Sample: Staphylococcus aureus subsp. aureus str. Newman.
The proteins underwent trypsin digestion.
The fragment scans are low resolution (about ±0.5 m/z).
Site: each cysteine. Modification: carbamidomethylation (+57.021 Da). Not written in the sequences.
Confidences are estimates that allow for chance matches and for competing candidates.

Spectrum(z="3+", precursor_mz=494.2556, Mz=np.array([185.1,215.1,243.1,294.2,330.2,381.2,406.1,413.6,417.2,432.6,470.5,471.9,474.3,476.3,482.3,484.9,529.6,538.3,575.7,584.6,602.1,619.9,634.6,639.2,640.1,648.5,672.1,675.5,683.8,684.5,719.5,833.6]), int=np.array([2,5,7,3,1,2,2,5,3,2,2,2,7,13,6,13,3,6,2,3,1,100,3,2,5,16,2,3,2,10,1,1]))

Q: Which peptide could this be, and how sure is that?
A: LEYQNPGGSVK(+8)DR(+10) [99%]

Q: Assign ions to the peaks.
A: 417.2: y8^2, 538.3: y10^2, 619.9: y11^2, 413.6: y11^3, 684.5: y12^2, 243.1: b2, 406.1: b3, 675.5: y12-H2O^2, 215.1: a2, 648.5: b5 or b12^2